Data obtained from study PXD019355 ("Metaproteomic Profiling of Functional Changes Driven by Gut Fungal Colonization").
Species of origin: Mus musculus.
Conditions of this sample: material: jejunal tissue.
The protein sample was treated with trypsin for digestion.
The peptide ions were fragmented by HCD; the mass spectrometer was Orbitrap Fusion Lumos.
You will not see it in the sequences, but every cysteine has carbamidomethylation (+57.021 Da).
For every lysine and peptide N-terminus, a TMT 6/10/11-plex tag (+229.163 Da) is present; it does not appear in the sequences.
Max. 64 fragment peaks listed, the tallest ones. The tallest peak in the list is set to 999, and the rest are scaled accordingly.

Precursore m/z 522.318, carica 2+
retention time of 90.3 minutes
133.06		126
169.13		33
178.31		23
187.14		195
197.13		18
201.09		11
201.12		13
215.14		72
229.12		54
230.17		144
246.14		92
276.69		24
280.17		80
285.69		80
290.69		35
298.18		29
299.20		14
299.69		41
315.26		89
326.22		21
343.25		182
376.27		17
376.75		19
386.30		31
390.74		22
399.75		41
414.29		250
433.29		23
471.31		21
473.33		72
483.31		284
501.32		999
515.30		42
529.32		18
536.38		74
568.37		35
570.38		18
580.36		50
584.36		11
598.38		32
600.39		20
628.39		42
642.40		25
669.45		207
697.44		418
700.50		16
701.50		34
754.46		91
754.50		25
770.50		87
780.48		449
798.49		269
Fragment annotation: 133.06 (y1) | 246.14 (y2) | 343.25 (b1) | 414.29 (b2) | 501.32 (b3) | 598.38 (b4) | 697.44 (b5) | 798.49 (b6) | 229.12 (y2-NH3) | 483.31 (b3-H2O) | 580.36 (b4-H2O) | 780.48 (b6-H2O) | 315.26 (a1) | 386.30 (a2) | 473.33 (a3) | 570.38 (a4) | 669.45 (a5) | 770.50 (a6) | 169.13 (internal-PV-CO) | 187.14 (internal-TL-CO) | 197.13 (internal-PV) | 201.12 (internal-VT) | 215.14 (internal-TL) | 280.17 (internal-PVT-H2O) | 298.18 (internal-PVT) | 230.17 (intact tag)
Rank 1: LASPVTLN (99%)
Chemical formula: C44[13C]4H83N10[15N]O14 | Share of listed intensity explained: 84% | Backbone bonds with an ion: 7 of 7 | Precursor neutral mass: 1042.621 Da | Peptide ends: one end was not made by the enzyme | Residues whose order the peaks leave open: none